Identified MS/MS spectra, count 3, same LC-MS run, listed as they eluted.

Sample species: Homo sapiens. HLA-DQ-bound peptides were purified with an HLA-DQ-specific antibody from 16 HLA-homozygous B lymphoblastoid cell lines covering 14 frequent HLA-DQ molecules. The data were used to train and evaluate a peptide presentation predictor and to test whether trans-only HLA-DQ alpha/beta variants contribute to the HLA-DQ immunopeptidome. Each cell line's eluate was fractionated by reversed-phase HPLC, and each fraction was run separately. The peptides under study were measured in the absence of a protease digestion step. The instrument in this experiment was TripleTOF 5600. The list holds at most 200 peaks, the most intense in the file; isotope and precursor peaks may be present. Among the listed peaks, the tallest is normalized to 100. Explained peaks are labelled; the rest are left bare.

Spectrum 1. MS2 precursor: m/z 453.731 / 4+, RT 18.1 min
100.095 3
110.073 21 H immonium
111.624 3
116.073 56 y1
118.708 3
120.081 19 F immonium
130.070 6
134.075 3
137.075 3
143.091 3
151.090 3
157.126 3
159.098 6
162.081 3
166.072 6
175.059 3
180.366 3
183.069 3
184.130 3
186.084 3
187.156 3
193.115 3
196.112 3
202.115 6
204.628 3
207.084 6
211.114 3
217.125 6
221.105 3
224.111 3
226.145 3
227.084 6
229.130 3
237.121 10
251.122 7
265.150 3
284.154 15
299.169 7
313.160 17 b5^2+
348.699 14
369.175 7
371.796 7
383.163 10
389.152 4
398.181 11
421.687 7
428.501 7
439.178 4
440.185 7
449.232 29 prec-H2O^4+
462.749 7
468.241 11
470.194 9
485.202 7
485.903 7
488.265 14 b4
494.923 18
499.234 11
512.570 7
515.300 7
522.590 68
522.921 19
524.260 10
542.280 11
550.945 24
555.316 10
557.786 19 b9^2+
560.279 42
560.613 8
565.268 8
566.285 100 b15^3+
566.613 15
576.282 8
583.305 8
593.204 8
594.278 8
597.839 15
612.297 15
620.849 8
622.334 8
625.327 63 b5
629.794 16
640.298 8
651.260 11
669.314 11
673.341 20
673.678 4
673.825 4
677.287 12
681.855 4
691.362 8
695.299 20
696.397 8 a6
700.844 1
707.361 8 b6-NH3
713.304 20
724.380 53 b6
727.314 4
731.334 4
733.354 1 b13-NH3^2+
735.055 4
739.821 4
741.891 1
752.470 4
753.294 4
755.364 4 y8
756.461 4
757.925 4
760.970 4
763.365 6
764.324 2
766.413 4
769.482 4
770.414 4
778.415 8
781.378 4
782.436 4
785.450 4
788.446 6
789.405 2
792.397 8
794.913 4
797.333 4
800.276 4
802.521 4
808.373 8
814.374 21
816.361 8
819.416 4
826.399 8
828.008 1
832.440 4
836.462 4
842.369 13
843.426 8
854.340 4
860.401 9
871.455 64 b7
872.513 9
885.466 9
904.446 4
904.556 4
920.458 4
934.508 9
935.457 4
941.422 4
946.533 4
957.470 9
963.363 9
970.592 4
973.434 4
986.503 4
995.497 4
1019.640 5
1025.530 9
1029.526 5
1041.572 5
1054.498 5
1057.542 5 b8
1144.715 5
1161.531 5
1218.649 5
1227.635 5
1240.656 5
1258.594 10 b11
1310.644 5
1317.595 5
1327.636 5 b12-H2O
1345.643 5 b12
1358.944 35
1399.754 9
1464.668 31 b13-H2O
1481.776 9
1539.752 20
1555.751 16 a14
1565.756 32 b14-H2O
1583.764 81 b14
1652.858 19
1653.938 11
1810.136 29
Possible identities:
1) SPFRHVFWGSGSHTLP (prob. 0.99)
Elemental formula: C85H118N24O21
Intensity explained: 35%
Backbone bonds with an ion: 10 of 15
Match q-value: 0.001
Order not fixed by the main ion series: S1-R4, S10-G11, H13-T14

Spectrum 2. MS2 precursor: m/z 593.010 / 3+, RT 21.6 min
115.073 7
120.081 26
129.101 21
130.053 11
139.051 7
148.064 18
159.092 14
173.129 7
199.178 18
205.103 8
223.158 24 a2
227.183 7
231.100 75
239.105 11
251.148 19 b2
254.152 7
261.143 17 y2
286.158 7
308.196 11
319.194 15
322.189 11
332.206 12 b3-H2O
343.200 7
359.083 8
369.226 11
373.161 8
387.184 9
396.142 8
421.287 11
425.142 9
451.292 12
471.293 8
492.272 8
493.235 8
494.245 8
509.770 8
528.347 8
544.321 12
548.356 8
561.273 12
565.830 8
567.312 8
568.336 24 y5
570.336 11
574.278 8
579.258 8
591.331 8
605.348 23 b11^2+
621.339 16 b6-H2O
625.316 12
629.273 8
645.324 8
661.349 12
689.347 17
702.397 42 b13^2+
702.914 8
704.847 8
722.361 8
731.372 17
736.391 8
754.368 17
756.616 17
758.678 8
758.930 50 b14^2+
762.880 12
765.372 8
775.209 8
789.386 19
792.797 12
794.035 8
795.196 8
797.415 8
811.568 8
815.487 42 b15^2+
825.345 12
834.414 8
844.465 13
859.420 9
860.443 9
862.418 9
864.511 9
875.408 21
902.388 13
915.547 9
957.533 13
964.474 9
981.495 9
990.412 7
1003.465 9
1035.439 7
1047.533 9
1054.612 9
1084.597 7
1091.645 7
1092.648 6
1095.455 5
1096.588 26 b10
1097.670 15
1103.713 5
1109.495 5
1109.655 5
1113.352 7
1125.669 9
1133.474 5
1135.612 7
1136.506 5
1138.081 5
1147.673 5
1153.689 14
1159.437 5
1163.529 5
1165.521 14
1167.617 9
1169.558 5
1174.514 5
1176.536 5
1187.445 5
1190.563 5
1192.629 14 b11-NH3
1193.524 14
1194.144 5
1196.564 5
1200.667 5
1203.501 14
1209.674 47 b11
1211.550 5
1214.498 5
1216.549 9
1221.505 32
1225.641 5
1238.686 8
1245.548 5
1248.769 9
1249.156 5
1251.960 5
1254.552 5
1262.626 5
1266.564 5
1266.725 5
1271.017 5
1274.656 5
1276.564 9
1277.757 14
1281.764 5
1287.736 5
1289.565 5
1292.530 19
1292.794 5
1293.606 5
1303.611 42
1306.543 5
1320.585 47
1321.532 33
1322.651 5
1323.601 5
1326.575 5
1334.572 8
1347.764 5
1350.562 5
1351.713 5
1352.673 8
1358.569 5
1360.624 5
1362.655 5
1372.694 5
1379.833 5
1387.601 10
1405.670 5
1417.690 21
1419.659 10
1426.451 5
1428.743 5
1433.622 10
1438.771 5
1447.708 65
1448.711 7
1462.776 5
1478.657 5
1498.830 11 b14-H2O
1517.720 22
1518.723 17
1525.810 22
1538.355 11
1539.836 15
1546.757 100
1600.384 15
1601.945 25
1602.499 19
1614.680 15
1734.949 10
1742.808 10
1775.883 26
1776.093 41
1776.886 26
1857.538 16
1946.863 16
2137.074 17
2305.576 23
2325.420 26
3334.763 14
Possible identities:
1) HLVSTTKTEVIPPLIE (prob. 0.90)
Elemental formula: C81H137N19O25
Intensity explained: 15%
Backbone bonds with an ion: 6 of 15
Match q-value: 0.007
Order not fixed by the main ion series: H1-L2, V3-V10

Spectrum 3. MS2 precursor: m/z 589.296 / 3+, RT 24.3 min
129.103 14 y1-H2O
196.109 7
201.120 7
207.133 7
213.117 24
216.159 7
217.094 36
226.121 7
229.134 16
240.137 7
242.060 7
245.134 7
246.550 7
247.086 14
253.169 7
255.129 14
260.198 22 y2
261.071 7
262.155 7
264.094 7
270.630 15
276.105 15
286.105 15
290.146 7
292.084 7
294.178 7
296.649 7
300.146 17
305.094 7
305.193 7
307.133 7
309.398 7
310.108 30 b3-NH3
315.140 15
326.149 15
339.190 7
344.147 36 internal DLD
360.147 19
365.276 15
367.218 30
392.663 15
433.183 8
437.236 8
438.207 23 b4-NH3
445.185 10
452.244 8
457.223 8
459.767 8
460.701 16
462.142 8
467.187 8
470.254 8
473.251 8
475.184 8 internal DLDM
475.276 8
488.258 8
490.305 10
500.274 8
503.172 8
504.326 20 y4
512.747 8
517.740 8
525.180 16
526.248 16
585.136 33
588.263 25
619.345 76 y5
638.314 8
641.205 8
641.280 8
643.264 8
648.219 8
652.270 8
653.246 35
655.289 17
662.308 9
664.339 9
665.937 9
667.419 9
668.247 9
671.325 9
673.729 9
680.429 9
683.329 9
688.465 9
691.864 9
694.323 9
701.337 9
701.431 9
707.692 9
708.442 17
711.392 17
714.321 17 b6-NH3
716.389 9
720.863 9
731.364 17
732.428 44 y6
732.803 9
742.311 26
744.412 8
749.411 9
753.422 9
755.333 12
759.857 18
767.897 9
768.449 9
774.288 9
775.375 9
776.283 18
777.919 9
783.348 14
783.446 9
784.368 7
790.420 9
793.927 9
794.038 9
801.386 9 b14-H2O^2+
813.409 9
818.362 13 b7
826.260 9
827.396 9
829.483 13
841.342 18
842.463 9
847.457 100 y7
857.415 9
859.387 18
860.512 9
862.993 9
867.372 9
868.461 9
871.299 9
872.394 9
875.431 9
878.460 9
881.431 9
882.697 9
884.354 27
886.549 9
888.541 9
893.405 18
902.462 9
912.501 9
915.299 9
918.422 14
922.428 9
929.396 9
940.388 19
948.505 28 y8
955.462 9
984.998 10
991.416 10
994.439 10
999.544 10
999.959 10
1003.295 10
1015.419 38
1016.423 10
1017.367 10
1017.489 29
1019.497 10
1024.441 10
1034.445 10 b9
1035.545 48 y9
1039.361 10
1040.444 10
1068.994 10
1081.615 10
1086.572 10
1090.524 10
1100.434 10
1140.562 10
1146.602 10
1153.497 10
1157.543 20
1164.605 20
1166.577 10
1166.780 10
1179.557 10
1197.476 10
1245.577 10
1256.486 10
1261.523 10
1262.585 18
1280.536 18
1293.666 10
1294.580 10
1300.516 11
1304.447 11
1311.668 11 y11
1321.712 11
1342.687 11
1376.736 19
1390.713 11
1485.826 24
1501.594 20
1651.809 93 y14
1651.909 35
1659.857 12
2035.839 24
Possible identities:
1) NPDKFESTDLDMLIK (prob. 0.99)
Elemental formula: C77H124N18O27S
Intensity explained: 22%
Backbone bonds with an ion: 9 of 14
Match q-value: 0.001
Order not fixed by the main ion series: P2-K4, F5-E6, M12-L13, I14-K15